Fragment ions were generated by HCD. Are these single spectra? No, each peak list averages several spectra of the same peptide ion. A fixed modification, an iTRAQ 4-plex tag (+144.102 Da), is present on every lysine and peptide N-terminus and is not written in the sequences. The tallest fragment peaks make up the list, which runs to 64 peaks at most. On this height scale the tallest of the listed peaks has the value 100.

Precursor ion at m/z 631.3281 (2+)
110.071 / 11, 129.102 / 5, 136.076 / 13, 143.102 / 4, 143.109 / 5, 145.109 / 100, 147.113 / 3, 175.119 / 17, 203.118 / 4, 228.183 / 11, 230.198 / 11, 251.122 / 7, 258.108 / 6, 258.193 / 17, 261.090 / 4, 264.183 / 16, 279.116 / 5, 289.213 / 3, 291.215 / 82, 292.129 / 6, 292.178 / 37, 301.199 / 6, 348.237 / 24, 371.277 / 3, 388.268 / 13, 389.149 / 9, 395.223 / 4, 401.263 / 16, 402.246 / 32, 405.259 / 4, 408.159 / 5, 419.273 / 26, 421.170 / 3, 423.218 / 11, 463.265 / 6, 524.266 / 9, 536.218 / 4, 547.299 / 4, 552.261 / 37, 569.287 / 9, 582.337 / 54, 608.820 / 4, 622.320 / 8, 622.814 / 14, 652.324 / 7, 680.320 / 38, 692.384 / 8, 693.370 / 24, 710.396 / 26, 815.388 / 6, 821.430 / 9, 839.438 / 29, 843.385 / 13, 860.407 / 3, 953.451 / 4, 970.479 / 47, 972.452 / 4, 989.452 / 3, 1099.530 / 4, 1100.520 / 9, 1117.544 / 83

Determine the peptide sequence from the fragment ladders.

Charge 2+ and m/z 631.3281 put the neutral mass of the precursor at 1260.642 Da.

The y ions, taken from the C-terminus, build up from water plus a proton (19.018):
y1 291.215: +272.197 = K(+144.10)
y2 419.273: +128.058 = Q
y3 582.337: +163.064 = Y
y4 710.396: +128.059 = Q
y5 839.438: +129.042 = E
y6 970.479: +131.041 = M
Gap between the last y ion and the whole peptide (MH+): 291.17 = F with the terminal +144.10

b series, read from the N-terminus, beginning at a proton (1.007):
b1 292.178: +291.171 = F with the terminal +144.10
b2 423.218: +131.040 = M
b3 552.261: +129.043 = E
b4 680.320: +128.059 = Q
b5 843.385: +163.065 = Y
Mass difference, last b ion to MH+ minus H2O: 400.25 = maybe K(+144.10) + Q; order not shown

The spectrum is assigned to FMEQYQK, calculated mass 1260.642 Da.

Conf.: very strong
Assignments: y1 +K (291.215); y2 +Q (419.273); y3 +Y (582.337); y4 +Q (710.396); y5 +E (839.438); y6 +M (970.479); b1 +F (292.178); b2 +M (423.218); b3 +E (552.261); b4 +Q (680.320); b5 +Y (843.385); y2-18 (401.263); y2-17 (402.246); y4-18 (692.384); y4-17 (693.370); y5-18 (821.430); a1 (264.183); a2 (395.223); a3 (524.266); a4 (652.324); a5 (815.388); precursor-18^2+ (622.320); precursor-17^2+ (622.814); internal-EQ (258.108); internal-ME (261.090); internal-QY (292.129); internal-MEQ (389.149); internal-EQY (421.170); immonium Y (136.076); whole tag (145.109)